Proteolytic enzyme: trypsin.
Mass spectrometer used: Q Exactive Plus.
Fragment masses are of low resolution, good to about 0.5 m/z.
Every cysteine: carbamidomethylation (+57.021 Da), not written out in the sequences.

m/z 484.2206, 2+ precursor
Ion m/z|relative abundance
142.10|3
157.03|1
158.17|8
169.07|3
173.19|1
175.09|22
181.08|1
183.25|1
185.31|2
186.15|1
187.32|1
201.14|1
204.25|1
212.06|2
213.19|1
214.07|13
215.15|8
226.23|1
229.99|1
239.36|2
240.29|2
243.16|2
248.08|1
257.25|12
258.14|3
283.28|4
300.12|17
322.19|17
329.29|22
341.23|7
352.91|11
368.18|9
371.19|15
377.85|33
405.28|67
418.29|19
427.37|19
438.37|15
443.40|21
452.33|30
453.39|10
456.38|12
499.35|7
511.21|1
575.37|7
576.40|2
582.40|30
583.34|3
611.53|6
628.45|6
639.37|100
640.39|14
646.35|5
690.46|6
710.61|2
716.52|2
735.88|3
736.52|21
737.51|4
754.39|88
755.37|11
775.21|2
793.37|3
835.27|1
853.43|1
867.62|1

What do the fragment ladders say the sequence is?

For precursor m/z 484.2206 and charge 2+: neutral mass 966.427 Da.

y ladder (C-terminus first), start = water + proton (19.018):
y1 175.09: +156.07 = R
y2 322.19: +147.10 = a gap consistent with F, or M(+15.99)
y4 582.40: +260.21 = a gap, perhaps E + M, or F + L/I, or L/I + M(+15.99), or P + Y
y5 639.37: +56.97 = G
y6 754.39: +115.02 = D
From: last y ion; to: whole peptide (MH+); difference: 213.04 = a gap, perhaps G + R, or N + V

b series, read from the N-terminus, starting from a proton (1.007):
b(n) 214.07: +213.06 = a gap, perhaps G + R, or N + V
b(n) 329.29: +115.22 = D
b(n) 499.35: +170.06 = a gap, perhaps A + V, or G + L/I
b(n) 646.35: +147.00 = a gap consistent with F, or M(+15.99)
b(n) 793.37: +147.02 = a gap consistent with F, or M(+15.99)
Whole peptide (MH+, less water) minus the last b ion: 156.05 = R

The complement of y 582.40 lies 113.31 from b 499.35: L/I

Sequence with mass gaps: <213.06>DGL<147.00><147.02>R. Leu and Ile weigh the same, so both are written L.

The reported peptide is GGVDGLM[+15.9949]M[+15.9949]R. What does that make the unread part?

213.06 = GGV (calculated 213.111)
147.00 = M[+15.9949] (calculated 147.035)
147.02 = M[+15.9949] (calculated 147.035)
Its calculated mass is 966.426 Da, and the precursor gives 966.427.

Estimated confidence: near certain, 99%
Explained peaks: y1 175.09, y2 322.19, y4 582.40, y5 639.37, y6 754.39, y6²⁺ 377.85, y7²⁺ 427.37, b3 214.07, b4 329.29, b6 499.35, b7 646.35, b8 793.37, y1-NH3 158.17, y7-H2O²⁺ 418.29, b5-H2O 368.18, b7-H2O 628.45, y4 13C 583.34, y5 13C 640.39, y6 13C 755.37